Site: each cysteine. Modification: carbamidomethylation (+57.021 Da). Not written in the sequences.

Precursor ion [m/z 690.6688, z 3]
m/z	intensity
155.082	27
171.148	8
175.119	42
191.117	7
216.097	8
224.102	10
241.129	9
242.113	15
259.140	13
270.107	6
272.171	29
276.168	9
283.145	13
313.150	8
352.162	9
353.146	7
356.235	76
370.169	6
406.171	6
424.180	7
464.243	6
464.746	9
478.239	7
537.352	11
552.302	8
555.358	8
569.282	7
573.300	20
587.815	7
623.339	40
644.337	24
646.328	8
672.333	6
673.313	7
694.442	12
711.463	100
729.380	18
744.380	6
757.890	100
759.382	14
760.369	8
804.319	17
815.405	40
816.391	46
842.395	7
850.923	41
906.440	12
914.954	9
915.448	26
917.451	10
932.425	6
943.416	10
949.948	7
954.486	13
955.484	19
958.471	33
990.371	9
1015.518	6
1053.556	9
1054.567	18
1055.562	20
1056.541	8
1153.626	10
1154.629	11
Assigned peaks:
y1 +R 175.119
y6 711.463
y6++ 356.235
y10++ 552.302
y11++ +A 587.815
y12++ +A 623.339
y14++ +PD 729.380
y15++ +G 757.890
y16++ +D 815.405
y17++ +A 850.923
y18++ +Q 914.954
y19++ +S 958.471
b2 +GP 155.082
b3 +S 242.113
b4 +Q 370.169
y6-NH3 694.442
y13-NH3++ 672.333
y18-NH3++ 906.440
y19-NH3++ 949.948
b3-H2O 224.102
b4-H2O 352.162
b4-NH3 353.146
b5-NH3 424.180
int(SQ) 216.097
int(DGP) 270.107
int(PSQ) 313.150
int(PLGIR) 537.352
Suggested sequence: GPSQADGPDAAGGYDPLGIRR (99%)
Elemental formula: C87H136N28O31
Theoretical neutral mass: 2068.9926 Da
Intensity explained: 59%
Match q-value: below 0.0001
Protein: FHA domain-containing protein (FRAAL6520, Q0RBP1)
Location: 51-71
Species: Frankia alni
Residues whose order the peaks leave open: G1-P2, P8-D9, G12-D15, P16-R20
Apparently also in the isolation window: LCAARPDGIVVVGDAPAETR, 3+, precursor 689.69. Ions: y2 276.168, y5 573.300, y6 644.337, y8 816.391, y9 915.448, b9 954.486, b10 1053.556

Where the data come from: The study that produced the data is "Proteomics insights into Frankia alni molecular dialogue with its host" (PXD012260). Sampled organism(s): Frankia alni ACN14a. Sample details: strain: ACN14a. The protease used was trypsin. Analysis was carried out on Q Exactive.